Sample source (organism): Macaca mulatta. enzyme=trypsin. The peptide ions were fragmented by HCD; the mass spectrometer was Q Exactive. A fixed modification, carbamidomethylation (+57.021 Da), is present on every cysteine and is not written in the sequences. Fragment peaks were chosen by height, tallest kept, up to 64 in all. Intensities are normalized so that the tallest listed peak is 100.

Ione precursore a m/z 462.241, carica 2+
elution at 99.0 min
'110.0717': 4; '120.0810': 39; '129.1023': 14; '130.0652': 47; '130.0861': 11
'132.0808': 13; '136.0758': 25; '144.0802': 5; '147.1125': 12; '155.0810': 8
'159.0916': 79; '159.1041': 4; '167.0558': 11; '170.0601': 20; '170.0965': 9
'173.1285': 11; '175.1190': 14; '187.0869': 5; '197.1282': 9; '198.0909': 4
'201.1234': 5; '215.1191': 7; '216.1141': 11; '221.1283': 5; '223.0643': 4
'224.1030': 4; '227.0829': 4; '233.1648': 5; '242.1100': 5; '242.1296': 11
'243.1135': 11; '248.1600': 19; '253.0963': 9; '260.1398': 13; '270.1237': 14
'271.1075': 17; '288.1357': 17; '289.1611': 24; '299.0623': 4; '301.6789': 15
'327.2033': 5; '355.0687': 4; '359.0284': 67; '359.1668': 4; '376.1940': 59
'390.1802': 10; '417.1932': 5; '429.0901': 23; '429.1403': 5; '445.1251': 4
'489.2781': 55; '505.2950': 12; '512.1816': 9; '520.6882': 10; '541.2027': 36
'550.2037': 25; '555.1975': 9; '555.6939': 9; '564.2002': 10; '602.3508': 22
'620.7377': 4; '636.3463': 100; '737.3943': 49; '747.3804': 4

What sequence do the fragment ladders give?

The neutral mass calculated from the precursor m/z 462.241 and charge 2+ is 922.467 Da.

With water plus a proton (19.018) as the starting point, the y ladder from the C-terminus reads:
y1 175.1190: +156.1012 = R
y? 289.1611: +114.0421 = tentatively N, or G + G
y? 376.1940: +87.0329 = S
y? 489.2781: +113.0841 = L/I
y? 636.3463: +147.0682 = F
y? 737.3943: +101.0480 = T
Gap from the last y ion to MH+: 186.08 = W

Putting the steps together: WTFLS(114.0421 Da)R. This is not a full sequence. Read L as L or I.

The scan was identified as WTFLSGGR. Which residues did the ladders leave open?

GG accounts for the 114.0421 gap (calc. 114.043).
The peptide's calculated mass is 922.466 Da.

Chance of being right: 0.99
Peak annotations: Imm-F 120.08 | Imm-W 159.09 | int(LS-CO) 173.13 | y1 175.12 | int(LS) 201.12 | a2 260.14 | b2-H2O 270.12 | b2 288.14 | y3 289.16 | y4-NH3 359.17 | y4 376.19 | b3-H2O 417.19 | y5 489.28 | y6 636.35 | y7 737.39